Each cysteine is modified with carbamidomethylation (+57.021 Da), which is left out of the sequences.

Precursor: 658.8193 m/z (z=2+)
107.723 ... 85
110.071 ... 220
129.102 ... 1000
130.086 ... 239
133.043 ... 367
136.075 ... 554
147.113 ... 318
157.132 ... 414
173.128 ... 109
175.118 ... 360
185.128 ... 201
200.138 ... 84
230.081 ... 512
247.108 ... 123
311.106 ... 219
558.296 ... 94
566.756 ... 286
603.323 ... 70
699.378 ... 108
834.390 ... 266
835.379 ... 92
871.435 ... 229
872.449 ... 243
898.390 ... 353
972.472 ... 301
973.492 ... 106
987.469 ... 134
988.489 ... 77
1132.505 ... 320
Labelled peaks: y1 +K = 147.113, y6 = 699.378, y8 +GD = 871.435, y9 +T = 972.472, y10 +C = 1132.505, y10^2+ = 566.756, b2 +AL = 185.128, y1-H2O = 129.102, y1-NH3 = 130.086, a2 = 157.132, imm(C(cam)) = 133.043, imm(Y) = 136.075
Matches:
#1 ALCTGDKGFGYK | highly likely
PTMs: only the fixed ones
Chemical formula: C58H89N15O18S
Intensity explained: 58%
Cleavages seen: 5 of 11
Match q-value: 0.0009
Source protein: Peptidyl-prolyl cis-trans isomerase (100121594, A0A7M7G6B9)
Location: 90-101
Protein's organism: Nasonia vitripennis
Precursor neutral mass: 1315.624 Da

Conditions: Material from Nasonia vitripennis was analysed. The peptides result from digestion with trypsin. The spectra were recorded on Q Exactive HF.